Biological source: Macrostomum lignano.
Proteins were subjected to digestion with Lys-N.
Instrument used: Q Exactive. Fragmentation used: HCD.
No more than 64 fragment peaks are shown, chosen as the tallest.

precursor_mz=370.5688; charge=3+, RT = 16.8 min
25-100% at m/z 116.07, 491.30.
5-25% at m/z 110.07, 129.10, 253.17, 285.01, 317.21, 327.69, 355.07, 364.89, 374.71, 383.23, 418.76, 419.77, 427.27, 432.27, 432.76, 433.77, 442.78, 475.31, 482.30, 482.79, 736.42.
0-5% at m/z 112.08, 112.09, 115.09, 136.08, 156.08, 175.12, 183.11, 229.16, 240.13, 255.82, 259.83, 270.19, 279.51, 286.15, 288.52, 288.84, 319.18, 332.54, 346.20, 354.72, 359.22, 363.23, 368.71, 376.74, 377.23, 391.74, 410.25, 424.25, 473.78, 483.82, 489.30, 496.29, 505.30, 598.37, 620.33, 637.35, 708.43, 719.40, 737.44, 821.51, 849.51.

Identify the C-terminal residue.
P, proline.

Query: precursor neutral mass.
It is 1108.685 Da, since (m/z − 1.00728) × 3 gives that value.

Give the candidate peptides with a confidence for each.
KQVRNRVIP [high]

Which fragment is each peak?
ion	m/z
y1	116.07
y2	229.16
y5	598.37
y7^2+	427.27
y8^2+	491.30
b6^2+	391.74
y8-17^2+	482.79
b2-17	240.13
b6-17^2+	383.23
b7-18^2+	432.27
b7-17^2+	432.76
b8-17^2+	489.30
precursor-17^3+	364.89
Imm-R-17	112.09

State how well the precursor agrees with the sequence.
The error is +1.5 ppm relative to the theoretical m/z of 370.5682.

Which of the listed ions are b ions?
b6.

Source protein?
Uncharacterized protein (BOX15_Mlig003755g6, A0A267GBK5), residues 78 to 86; the same sequence is also encoded elsewhere (other genes: 3).